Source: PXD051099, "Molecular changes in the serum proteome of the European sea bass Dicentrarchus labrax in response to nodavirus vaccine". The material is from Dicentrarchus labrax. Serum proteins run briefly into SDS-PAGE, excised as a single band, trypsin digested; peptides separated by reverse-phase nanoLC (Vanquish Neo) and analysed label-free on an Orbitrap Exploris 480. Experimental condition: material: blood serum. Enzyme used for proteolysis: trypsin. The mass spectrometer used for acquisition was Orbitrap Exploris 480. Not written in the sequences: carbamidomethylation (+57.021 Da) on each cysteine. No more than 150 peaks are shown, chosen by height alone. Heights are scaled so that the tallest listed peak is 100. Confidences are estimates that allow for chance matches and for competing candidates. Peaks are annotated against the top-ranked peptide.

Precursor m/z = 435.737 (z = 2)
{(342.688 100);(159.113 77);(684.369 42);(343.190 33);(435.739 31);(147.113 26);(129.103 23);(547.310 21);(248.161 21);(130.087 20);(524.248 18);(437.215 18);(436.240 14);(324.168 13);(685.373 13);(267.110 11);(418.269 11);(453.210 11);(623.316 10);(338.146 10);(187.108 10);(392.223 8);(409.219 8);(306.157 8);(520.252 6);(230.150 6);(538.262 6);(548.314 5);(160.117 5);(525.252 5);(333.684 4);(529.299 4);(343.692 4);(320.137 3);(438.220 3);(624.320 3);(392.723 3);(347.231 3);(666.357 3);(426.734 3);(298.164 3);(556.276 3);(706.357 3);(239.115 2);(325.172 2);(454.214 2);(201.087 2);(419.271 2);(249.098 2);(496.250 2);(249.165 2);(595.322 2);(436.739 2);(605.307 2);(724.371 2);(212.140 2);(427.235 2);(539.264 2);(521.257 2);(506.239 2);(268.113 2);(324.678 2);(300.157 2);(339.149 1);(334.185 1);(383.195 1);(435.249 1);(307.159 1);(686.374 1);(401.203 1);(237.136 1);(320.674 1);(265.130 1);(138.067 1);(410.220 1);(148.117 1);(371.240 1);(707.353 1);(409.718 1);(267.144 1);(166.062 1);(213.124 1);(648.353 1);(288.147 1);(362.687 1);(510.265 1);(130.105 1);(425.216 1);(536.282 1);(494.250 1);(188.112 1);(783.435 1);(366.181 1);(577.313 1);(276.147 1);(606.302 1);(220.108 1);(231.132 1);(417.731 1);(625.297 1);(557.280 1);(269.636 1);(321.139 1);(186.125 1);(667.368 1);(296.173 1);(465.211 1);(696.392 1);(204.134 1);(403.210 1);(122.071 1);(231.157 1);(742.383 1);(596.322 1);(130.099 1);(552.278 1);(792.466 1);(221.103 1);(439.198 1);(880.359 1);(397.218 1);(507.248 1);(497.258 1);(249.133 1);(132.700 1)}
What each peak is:
147.113,y1+ +K
248.161,y2+ +T
347.231,y3+ +V
418.269,y4+ +A
547.310,y5+ +E
684.369,y6+ +H
342.688,y6++
783.435,y7+ +V
392.223,y7++
187.108,b2+ +SV
324.168,b3+ +H
453.210,b4+ +E
524.248,b5+ +A
623.316,b6+ +V
724.371,b7+ +T
362.687,b7++
129.103,y1-H2O+
130.087,y1-NH3+
230.150,y2-H2O+
231.132,y2-NH3+
529.299,y5-H2O+
666.357,y6-H2O+
333.684,y6-H2O++
306.157,b3-H2O+
506.239,b5-H2O+
605.307,b6-H2O+
706.357,b7-H2O+
159.113,a2+
296.173,a3+
425.216,a4+
496.250,a5+
595.322,a6+
426.734,p-H2O++
435.739,p++
201.087,internal EA
237.136,internal VH
239.115,internal HE-CO
249.098,internal HE-H2O
267.110,internal HE
300.157,internal EAV
320.137,internal HEA-H2O
338.146,internal HEA
366.181,internal VHE
401.203,internal EAVT
437.215,internal VHEA
130.105,y1-H2O+ isotope
148.117,y1+ isotope
160.117,a2+ isotope
188.112,b2+ isotope
249.165,y2+ isotope
268.113,internal HE isotope
307.159,b3-H2O+ isotope
321.139,internal HEA-H2O isotope
325.172,b3+ isotope
334.185,y6-H2O++ isotope
339.149,internal HEA isotope
343.190,y6++ isotope
343.692,y6++ 2nd isotope
392.723,y7++ isotope
419.271,y4+ isotope
427.235,p-H2O++ isotope
436.240,p++ isotope
436.739,p++ 2nd isotope
438.220,internal VHEA isotope
454.214,b4+ isotope
525.252,b5+ isotope
548.314,y5+ isotope
596.322,a6+ isotope
624.320,b6+ isotope
685.373,y6+ isotope
686.374,y6+ 2nd isotope
Best candidate: SVHEAVTK (prob. 99%)
Elemental formula: C37H63N11O13; Theoretical neutral mass: 869.4607 Da; Share of listed intensity explained: 91%; Backbone bonds with an ion: 7 of 7; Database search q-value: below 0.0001; Precursor neutral mass: 869.459 Da